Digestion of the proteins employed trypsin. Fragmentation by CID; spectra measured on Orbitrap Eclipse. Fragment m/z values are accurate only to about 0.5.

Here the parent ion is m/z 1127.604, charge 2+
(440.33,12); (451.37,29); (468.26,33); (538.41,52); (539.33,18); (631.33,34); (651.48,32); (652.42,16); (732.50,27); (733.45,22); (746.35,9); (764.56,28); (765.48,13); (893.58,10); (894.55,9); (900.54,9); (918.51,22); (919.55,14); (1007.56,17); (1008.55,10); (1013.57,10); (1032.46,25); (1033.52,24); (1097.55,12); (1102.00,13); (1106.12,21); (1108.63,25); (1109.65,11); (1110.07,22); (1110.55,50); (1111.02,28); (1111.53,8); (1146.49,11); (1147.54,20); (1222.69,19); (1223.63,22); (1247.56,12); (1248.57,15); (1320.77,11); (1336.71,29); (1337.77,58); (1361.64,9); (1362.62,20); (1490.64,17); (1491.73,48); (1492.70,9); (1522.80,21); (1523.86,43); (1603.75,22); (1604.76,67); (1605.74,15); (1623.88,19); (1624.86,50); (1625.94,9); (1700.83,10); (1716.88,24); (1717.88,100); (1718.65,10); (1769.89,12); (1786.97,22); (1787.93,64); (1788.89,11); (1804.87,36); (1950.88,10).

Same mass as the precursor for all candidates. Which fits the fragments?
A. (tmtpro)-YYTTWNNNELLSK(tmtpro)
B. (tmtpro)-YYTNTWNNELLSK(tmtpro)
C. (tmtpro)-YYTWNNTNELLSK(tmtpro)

Candidate C. Matches (b and y ions) = 17 for A, 17 for B and 23 for C.

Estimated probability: 0.99
Explained peaks:
ion	m/z
y2	538.41
b2	631.33
b1	468.26
y3	651.48
y1	451.37
y9	1336.71
y4	764.56
b3	732.50
y7	1108.63
b5	1032.46
b11	1716.88
b10	1603.75
b4	918.51
y12	1786.97
y10	1522.80
y8	1222.69
y11	1623.88
y2 13C	539.33
y6	1007.56
b9	1490.64
y3 13C	652.42
b4 13C	919.55
y4 13C	765.48
b7	1247.56
y12-NH3	1769.89
a1	440.33
b6	1146.49
y7 13C	1109.65
y5	893.58
y6 13C	1008.55
b4-H2O	900.54
b8	1361.64